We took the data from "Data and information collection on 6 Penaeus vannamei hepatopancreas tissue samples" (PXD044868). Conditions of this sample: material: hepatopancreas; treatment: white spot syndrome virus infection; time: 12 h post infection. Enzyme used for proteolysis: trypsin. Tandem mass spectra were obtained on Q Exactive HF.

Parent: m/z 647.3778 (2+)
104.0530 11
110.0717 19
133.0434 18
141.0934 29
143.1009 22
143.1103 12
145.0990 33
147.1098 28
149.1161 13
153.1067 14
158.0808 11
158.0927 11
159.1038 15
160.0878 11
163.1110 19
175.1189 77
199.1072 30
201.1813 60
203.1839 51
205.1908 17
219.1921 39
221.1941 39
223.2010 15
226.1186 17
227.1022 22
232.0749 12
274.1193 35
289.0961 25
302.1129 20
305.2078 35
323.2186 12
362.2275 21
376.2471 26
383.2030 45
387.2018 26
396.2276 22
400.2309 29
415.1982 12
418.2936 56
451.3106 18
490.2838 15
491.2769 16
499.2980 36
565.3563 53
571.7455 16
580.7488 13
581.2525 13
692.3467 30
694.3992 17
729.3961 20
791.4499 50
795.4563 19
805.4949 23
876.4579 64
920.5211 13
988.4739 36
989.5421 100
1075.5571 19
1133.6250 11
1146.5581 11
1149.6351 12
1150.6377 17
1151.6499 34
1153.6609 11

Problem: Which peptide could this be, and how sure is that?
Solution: [iTRAQ8plex]-LFTEVPQR - 98%

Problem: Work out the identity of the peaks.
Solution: 158.0927 [y1-NH3] | 175.1189 [y1] | 383.2030 [y3-NH3] | 400.2309 [y3] | 418.2936 [b1] | 499.2980 [y4] | 729.3961 [y6] | 795.4563 [b4] | 876.4579 [y7]

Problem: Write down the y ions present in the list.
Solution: y1, y3, y4, y6 and y7.

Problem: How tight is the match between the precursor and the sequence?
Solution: Against the calculated m/z of 647.3770, the error is +1.2 ppm.

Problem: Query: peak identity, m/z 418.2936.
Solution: mz=418.2936; ion=b1; description=the first residue (L), charge 1+